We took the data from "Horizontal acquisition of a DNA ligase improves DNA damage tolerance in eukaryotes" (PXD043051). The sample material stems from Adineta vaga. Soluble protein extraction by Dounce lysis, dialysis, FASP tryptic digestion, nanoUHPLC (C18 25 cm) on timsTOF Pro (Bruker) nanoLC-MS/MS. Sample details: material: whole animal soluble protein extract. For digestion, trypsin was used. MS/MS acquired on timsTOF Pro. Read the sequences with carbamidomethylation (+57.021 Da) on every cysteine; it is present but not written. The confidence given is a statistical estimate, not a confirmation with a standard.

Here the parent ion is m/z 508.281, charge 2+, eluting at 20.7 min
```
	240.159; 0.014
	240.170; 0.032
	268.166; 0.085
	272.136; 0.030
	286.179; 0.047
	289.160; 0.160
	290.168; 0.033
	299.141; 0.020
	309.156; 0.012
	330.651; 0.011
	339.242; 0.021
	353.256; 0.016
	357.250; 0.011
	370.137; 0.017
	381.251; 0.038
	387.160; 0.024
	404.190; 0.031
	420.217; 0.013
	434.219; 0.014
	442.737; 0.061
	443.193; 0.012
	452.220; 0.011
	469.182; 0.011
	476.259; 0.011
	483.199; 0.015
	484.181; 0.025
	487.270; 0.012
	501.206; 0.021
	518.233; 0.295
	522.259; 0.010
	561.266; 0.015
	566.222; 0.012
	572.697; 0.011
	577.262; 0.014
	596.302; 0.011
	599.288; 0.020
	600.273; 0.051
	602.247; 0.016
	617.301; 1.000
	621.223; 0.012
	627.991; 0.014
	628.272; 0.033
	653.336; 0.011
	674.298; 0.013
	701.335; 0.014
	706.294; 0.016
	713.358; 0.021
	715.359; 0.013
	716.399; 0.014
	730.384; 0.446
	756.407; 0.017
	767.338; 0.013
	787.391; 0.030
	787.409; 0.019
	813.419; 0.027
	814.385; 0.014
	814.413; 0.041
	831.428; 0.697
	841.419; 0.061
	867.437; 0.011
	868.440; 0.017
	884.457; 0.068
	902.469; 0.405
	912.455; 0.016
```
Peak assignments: y2 289.160 | y3 404.190 | y4 518.233 | y5 617.301 | y5^2+ 309.156 | y6 730.384 | y7 831.428 | y8 902.469 | b3 286.179 | y2-17 272.136 | y3-17 387.160 | y4-17 501.206 | y5-18 599.288 | y5-17 600.273 | y6-17 713.358 | y7-18 813.419 | y7-17 814.413 | y8-18 884.457 | y8-18^2+ 442.737 | b3-18 268.166 | b4-18 381.251
ID: IATIVNDNR
Confidence in the match: 0.99
PTMs: none
Formula: C42H74N14O15
Calculated monoisotopic mass: 1014.5458 Da
Bonds covered: 7 of 8
Neutral mass: 1014.547 Da